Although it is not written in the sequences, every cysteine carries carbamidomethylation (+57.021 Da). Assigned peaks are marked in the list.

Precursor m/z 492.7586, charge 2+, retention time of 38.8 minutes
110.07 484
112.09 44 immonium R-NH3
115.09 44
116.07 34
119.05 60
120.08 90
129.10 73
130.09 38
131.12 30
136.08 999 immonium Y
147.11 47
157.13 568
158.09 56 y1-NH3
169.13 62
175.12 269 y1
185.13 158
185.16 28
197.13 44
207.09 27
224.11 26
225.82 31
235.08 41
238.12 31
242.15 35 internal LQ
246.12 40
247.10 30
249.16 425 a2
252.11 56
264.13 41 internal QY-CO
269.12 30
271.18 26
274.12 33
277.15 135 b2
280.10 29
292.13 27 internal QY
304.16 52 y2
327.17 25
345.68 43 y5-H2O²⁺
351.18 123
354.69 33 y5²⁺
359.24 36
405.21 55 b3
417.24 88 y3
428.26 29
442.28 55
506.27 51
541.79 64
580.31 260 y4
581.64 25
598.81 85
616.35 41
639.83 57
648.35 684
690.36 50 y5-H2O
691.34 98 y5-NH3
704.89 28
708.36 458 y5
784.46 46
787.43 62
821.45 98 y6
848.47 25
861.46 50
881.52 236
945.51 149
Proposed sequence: YLQYLER
Match probability: 99%
Modified residues: none | Monoisotopic mass: 983.5076 Da | Precursor error: -5.1 ppm | Bonds covered: 6 of 6 | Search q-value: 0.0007 | Source protein: Chromatin-remodeling ATPase INO80 (INO80, Q9ULG1) | Taxon: Homo sapiens | Observed mass: 983.503 Da

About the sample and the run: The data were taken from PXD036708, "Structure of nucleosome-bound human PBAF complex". The sample analysed here came from Homo sapiens. Experimental condition: strain: Expi293F; material: purified recombinant PBAF complex bound to acetylated nucleosome; treatment: DSS cross-linking with ADP-BeF3. Enzymatic digestion was performed using trypsin. Spectra from Q Exactive, fragmentation method HCD.